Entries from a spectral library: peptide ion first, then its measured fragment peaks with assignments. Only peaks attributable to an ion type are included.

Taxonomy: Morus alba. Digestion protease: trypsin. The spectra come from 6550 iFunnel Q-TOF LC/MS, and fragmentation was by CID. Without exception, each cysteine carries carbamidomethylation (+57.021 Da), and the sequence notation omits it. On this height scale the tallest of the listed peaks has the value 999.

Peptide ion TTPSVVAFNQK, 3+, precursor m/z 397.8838
picco 72.080 int. 999 "Imm-V"
picco 101.071 int. 136 "Imm-Q"
picco 120.079 int. 139 "Imm-F"
picco 175.106 int. 80 "a2"
picco 185.091 int. 71 "b2-H2O"
picco 203.101 int. 272 "b2"
picco 243.107 int. 55 "internal NQ"
picco 304.166 int. 77 "y5++"
picco 353.697 int. 50 "y6++"
picco 389.215 int. 147 "y3"
picco 432.220 int. 78 "internal VAFN"
picco 458.257 int. 56 "a5"
picco 468.248 int. 211 "b5-H2O"
picco 486.255 int. 214 "b5"
picco 495.272 int. 109 "y9++"
picco 536.280 int. 258 "y4"
picco 585.318 int. 135 "b6"
picco 607.314 int. 410 "y5"
picco 706.386 int. 60 "y6"
Est. probability: 0.99

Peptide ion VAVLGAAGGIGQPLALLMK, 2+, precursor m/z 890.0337
picco 72.080 int. 122 "Imm-V"
picco 86.095 int. 271 "Imm-L/I"
picco 129.103 int. 234 "y1-H2O"
picco 171.109 int. 156 "b2"
picco 228.133 int. 134 "internal GGI"
picco 270.179 int. 576 "b3"
picco 278.152 int. 202 "y2"
picco 284.196 int. 126 "internal AVL"
picco 341.219 int. 230 "internal AVLG"
picco 355.269 int. 128 "a4"
picco 383.261 int. 417 "b4"
picco 391.238 int. 334 "y3"
picco 440.283 int. 206 "b5"
picco 504.317 int. 169 "y4"
picco 511.318 int. 236 "b6"
picco 582.362 int. 400 "b7"
picco 639.388 int. 100 "b8"
picco 696.397 int. 254 "b9"
picco 755.447 int. 380 "y16++"
picco 785.491 int. 437 "y7"
picco 791.477 int. 117 "b10-H2O"
picco 804.973 int. 132 "y17++"
picco 809.482 int. 395 "b10"
picco 881.519 int. 148 "prec-NH3++"
picco 913.551 int. 97 "y8"
picco 970.569 int. 999 "y9"
picco 994.553 int. 170 "b12"
picco 1140.667 int. 256 "y11"
picco 1197.701 int. 435 "y12"
picco 1268.736 int. 289 "y13"
picco 1388.811 int. 112 "b16"
picco 1396.799 int. 250 "y15"
Est. probability: 0.99